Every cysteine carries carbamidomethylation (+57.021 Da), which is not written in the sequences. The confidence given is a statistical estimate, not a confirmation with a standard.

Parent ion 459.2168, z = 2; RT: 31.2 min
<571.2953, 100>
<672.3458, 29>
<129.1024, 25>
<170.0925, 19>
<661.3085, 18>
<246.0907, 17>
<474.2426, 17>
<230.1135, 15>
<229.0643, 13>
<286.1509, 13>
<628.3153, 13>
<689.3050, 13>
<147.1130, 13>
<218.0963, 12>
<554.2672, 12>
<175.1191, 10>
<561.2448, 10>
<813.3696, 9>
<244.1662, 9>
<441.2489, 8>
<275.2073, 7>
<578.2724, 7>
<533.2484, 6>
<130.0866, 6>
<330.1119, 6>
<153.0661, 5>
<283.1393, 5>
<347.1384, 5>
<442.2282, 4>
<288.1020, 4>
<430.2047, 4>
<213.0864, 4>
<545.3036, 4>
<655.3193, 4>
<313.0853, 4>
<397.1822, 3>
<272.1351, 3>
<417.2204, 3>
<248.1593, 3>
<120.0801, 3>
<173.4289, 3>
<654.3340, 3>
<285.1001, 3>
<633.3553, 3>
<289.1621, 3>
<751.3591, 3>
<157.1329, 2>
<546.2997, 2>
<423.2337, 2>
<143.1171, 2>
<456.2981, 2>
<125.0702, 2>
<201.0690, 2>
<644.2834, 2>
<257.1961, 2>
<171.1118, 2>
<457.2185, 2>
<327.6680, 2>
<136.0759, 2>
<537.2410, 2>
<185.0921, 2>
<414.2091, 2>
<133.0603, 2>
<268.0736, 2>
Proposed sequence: NMTPGQNR [0.99]
Modified residues: none | Elemental formula: C35H60N14O13S | Theoretical neutral mass: 916.4185 Da | Precursor mass error: +0.6 ppm | Share of listed intensity explained: 50% | Cleavages seen: 6 of 7 | Species: Homo sapiens | Measured neutral mass: 916.419 Da
Assigned peaks: y1 at 175.1191; a2 at 218.0963; b2-NH3 at 229.0643; b2 at 246.0907; y2-NH3 at 272.1351; internal PGQ at 283.1393; y5++ at 286.1509; y2 at 289.1621; y6-H2O++ at 327.6680; b3-NH3 at 330.1119; b3 at 347.1384; internal PGQN at 397.1822; y3 at 417.2204; y4-NH3 at 457.2185; y4 at 474.2426; y5-NH3 at 554.2672; y5 at 571.2953; y6-H2O at 654.3340; y6-NH3 at 655.3193; y6 at 672.3458

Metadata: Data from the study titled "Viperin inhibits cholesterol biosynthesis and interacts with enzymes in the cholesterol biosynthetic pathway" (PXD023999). Species: Homo sapiens. Recorded for this sample: strain: HEK293T; material: cells; genotype: 3x-FLAG-viperin overexpression; treatment: anti-FLAG pull-down; extract: anti-FLAG immunoprecipitation. The digesting enzyme was trypsin. The peptide ions were fragmented by HCD; the mass spectrometer was Orbitrap Fusion.